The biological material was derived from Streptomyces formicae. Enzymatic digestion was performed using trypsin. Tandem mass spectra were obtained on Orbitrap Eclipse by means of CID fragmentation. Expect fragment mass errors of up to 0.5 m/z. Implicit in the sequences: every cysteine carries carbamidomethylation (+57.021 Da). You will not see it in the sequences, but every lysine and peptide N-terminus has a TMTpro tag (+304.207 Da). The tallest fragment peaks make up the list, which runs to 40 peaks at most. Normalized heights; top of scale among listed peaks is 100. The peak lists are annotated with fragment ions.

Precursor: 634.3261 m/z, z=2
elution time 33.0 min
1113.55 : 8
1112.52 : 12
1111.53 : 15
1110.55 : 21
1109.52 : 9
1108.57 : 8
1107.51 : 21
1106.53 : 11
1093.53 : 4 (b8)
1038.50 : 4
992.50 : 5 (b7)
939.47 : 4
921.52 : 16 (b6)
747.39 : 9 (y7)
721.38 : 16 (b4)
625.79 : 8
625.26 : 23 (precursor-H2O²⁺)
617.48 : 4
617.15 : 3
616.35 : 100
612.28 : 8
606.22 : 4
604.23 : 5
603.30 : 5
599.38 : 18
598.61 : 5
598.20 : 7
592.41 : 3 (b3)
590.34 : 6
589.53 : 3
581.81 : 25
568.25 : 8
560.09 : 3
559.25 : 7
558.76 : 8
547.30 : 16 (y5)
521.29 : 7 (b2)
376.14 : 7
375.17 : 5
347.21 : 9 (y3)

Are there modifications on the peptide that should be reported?
No.

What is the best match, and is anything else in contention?
SEAEAEATR [0.99]

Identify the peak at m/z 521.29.
At m/z 521.29 the ion is b2, which denotes the first 2 residues (SE), charge 1+.